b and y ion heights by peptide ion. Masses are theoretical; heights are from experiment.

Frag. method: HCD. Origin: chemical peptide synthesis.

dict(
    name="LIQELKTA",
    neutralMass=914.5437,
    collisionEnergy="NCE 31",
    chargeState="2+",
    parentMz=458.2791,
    mz=[191.103, 227.175, 319.198, 345.195, 355.234, 432.282, 484.277, 561.324, 597.361, 689.383, 802.467],
    h=[375, 583, 906, 73, 188, 542, 198, 438, 104, 1000, 271],
    ion=["y2", "b2", "y3", "y6^2", "b3", "y4", "b4", "y5", "b5", "y6", "y7"]
)

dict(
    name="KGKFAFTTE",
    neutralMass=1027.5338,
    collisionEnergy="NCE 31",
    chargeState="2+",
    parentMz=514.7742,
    mz=[148.060, 186.124, 231.147, 249.108, 314.219, 340.200, 350.156, 390.724, 441.248, 461.287, 532.324, 679.393, 780.440, 843.425, 881.488, 900.446],
    h=[570, 40, 10, 1000, 100, 10, 110, 100, 160, 70, 120, 320, 540, 30, 210, 180],
    ion=["y1", "b2", "b4^2", "y2", "b3", "b6^2", "y3", "b7^2", "b8^2", "b4", "b5", "b6", "b7", "y7", "b8", "y8"]
)

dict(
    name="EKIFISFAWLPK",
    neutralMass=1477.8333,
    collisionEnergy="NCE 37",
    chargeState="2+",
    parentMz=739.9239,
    mz=[147.113, 244.166, 258.145, 357.250, 371.229, 518.297, 543.329, 614.366, 631.381, 761.434, 848.466, 936.519, 961.551, 1108.619, 1122.598, 1221.703],
    h=[165, 1000, 253, 198, 561, 143, 99, 77, 55, 55, 242, 44, 121, 176, 22, 66],
    ion=["y1", "y2", "b2", "y3", "b3", "b4", "y4", "y5", "b5", "y6", "y7", "b8", "y8", "y9", "b9", "y10"]
)

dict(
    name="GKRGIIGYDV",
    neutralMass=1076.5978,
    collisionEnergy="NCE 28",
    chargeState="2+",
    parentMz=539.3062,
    mz=[118.086, 233.113, 313.211, 341.722, 342.225, 396.177, 423.253, 453.198, 480.767, 512.330, 566.282, 625.414, 682.436, 845.499, 960.526],
    h=[40, 240, 30, 20, 20, 30, 220, 30, 1000, 70, 20, 180, 60, 130, 70],
    ion=["y1", "y2", "b6^2", "b7^2", "b3", "y3", "b8^2", "y4", "b9^2", "b5", "y5", "b6", "b7", "b8", "b9"]
)

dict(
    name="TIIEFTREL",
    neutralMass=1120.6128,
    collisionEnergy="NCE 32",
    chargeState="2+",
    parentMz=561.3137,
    mz=[132.102, 215.139, 328.223, 417.246, 518.293, 665.362, 794.404, 907.488, 990.525],
    h=[80, 380, 30, 40, 90, 380, 590, 1000, 50],
    ion=["y1", "b2", "b3", "y3", "y4", "y5", "y6", "y7", "b8"]
)

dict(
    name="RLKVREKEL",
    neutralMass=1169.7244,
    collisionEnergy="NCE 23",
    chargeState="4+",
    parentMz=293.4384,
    mz=[132.102, 270.192, 304.203, 337.695, 347.217, 387.229, 391.753, 398.287, 451.277, 455.801],
    h=[200, 640, 250, 70, 870, 1000, 180, 140, 190, 620],
    ion=["y1", "b2", "b7^3", "y5^2", "b8^3", "y6^2", "b6^2", "b3", "y7^2", "b7^2"]
)

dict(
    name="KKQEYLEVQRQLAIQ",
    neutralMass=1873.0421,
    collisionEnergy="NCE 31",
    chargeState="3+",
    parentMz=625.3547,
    mz=[129.102, 147.076, 257.197, 364.724, 385.256, 395.727, 428.754, 460.248, 478.288, 509.782, 514.298, 573.811, 677.362, 680.883, 728.441, 772.433, 790.446, 856.500, 873.481, 919.488, 955.568, 1018.557, 1084.611, 1146.615],
    h=[150, 20, 60, 20, 50, 50, 60, 250, 40, 240, 90, 210, 120, 20, 1000, 20, 150, 500, 10, 320, 100, 220, 40, 80],
    ion=["b2^2", "y1", "b2", "y6^2", "b3", "b6^2", "y7^2", "b7^2", "y8^2", "b8^2", "b4", "b9^2", "b5", "y11^2", "y6", "b12^2", "b6", "y7", "y14^2", "b7", "y8", "b8", "y9", "b9"]
)

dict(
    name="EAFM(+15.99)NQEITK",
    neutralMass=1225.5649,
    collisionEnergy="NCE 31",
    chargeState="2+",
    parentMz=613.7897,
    mz=[147.113, 201.087, 248.160, 348.155, 361.245, 440.216, 490.287, 513.750, 549.268, 618.346, 732.389, 737.292, 879.424, 1026.492],
    h=[548, 310, 762, 95, 286, 238, 310, 619, 71, 214, 1000, 48, 619, 310],
    ion=["y1", "b2", "y2", "b3", "y3", "y7^2", "y4", "y8^2", "y9^2", "y5", "y6", "b6", "y7", "y8"]
)